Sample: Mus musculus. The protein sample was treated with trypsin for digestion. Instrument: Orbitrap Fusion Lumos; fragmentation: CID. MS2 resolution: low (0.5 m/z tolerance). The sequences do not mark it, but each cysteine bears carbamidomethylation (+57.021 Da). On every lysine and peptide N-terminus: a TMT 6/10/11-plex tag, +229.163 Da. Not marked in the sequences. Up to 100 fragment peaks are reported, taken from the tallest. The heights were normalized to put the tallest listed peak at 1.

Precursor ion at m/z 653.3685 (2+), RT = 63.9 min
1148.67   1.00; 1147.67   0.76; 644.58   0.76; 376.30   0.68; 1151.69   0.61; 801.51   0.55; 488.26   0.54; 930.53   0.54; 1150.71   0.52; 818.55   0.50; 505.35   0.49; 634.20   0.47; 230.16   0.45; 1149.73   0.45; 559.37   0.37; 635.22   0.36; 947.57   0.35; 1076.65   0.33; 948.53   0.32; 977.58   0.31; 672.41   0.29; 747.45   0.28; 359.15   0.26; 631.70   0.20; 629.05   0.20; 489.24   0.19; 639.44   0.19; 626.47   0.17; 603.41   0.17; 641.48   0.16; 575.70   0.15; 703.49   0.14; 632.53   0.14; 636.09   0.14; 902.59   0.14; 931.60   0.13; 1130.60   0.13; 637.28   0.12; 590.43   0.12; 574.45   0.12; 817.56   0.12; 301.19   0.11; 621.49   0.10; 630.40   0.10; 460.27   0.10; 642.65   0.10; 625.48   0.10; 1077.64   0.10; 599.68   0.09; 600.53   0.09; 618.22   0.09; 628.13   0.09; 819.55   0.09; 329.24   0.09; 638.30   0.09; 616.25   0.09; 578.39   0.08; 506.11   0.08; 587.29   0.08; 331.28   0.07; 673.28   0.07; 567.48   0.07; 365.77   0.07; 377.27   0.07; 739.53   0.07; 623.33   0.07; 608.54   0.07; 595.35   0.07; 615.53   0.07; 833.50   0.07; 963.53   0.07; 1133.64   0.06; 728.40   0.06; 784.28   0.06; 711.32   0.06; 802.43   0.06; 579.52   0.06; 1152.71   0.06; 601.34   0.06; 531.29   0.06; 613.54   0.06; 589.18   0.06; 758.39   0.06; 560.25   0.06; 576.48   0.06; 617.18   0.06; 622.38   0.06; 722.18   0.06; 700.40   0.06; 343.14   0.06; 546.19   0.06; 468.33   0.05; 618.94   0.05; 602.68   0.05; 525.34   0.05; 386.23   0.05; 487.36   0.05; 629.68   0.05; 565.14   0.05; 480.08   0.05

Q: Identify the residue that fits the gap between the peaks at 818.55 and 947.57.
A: Between the peaks lies a gap of 129.02, matching glutamate (E), for which the residue mass is 129.04.

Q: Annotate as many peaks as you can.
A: 376.30: y1 +K, 505.35: y2 +E, 747.45: y4 +LE, 818.55: y5 +A, 947.57: y6 +E, 359.15: b1 +E, 488.26: b2 +E, 559.37: b3 +A, 672.41: b4 +L, 801.51: b5 +E, 930.53: b6 +E, 487.36: y2-H2O, 331.28: a1, 460.27: a2, 531.29: a3, 644.58: p-H2O(2+), 377.27: y1 isotope, 489.24: b2 isotope, 560.25: b3 isotope, 673.28: b4 isotope, 802.43: b5 isotope, 819.55: y5 isotope, 931.60: b6 isotope

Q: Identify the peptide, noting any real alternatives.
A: EEALEEK - high

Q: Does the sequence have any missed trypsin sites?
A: None present.

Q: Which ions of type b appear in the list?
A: b1, b2, b3, b4, b5 and b6.

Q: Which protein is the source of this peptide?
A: Diacylglycerol kinase iota (Dgki, D3YWQ0), residues 110 to 116.

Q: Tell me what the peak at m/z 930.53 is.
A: The peak at m/z 930.53 belongs to b6, i.e. the first 6 residues (EEALEE), charge 1+.